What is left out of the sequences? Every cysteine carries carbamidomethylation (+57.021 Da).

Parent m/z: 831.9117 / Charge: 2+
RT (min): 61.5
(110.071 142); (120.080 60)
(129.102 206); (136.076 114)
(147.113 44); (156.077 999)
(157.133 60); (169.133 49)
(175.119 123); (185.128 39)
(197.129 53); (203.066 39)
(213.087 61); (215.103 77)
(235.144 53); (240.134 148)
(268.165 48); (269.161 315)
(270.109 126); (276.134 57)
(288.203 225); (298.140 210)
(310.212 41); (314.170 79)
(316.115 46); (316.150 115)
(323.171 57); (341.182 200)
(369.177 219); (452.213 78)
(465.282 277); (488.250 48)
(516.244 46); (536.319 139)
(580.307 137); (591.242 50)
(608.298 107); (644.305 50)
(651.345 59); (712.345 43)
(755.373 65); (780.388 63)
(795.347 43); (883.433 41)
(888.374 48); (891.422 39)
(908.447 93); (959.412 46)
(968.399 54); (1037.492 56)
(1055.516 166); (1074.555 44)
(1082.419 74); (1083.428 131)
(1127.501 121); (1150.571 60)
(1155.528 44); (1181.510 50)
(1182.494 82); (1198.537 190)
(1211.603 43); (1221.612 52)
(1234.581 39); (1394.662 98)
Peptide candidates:
1) [-17.0265]-QKPDGVFQEDAPVIH (confidence 0.99)
Modifications: cyclisation to pyroglutamate on the N-terminus
Chemical formula: C75H111N19O24
Cleavages seen: 10 of 14
Protein match: Complement C3 (C3, P01024)
Order not shown by the fragments: Q1-K2, P3-D4, G5-V6, P12-V13
Explained peaks: imm H at 110.071, imm F at 120.080, y1 at 156.077, internal PV-CO at 169.133, internal PV at 197.129, internal PD at 213.087, b2 at 240.134, internal APV at 268.165, y2 at 269.161, internal PDG at 270.109, internal FQ at 276.134, internal PVI at 310.212, internal EDA at 316.115, internal KPD at 341.182, internal PDGV at 369.177, b4 at 452.213, y4 at 465.282, internal PDGVF at 516.244, y5 at 536.319, a6 at 580.307, b6 at 608.298, internal PDGVFQ at 644.305, y6 at 651.345, y13(2+) at 712.345, b7 at 755.373, y7 at 780.388, b8 at 883.433, y8-NH3 at 891.422, y8 at 908.447, y9 at 1055.516, b10 at 1127.501, b11-NH3 at 1181.510, b11 at 1198.537, y11 at 1211.603, b13 at 1394.662

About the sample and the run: Biological source: Homo sapiens. Sample conditions: clinical group: histologically normal; time: adult; material: gallbladder; extract: basic reversed-phase peptide fractionation; method: basic reversed-phase fractionation, LTQ Orbitrap Elite; fraction: 21. Fragmentation: HCD.